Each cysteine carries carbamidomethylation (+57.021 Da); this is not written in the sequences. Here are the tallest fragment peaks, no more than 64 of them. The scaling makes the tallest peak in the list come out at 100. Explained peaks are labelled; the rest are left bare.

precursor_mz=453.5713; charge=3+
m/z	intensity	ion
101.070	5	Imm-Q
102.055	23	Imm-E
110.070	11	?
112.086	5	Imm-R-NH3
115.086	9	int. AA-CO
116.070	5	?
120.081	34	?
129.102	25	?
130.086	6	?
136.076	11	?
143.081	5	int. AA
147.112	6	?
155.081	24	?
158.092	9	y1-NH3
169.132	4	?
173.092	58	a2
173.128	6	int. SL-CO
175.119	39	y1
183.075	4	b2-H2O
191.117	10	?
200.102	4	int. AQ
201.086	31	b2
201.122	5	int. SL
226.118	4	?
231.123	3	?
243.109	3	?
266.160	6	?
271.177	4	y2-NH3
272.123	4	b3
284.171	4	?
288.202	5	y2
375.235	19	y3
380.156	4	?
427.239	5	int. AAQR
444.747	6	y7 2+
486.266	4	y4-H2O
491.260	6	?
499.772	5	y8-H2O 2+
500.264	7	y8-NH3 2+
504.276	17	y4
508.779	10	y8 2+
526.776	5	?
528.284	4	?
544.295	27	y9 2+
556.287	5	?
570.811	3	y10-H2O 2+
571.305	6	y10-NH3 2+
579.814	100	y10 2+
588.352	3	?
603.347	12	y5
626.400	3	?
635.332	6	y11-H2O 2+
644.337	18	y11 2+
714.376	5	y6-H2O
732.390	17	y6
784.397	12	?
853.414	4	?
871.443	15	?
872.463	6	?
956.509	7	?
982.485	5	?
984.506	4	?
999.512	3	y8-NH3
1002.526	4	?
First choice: AEAAQREVESLR
Match confidence: 0.99
Mods: none
Formula: C55H95N19O21
Monoisotopic mass: 1357.6950 Da
Precursor mass error: -2.1 ppm
Explained intensity: 67%
Observed mass: 1357.692 Da

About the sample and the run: Experimental condition: run type: standard. Peptide fragmentation: HCD. Sample: chemically synthesised peptides.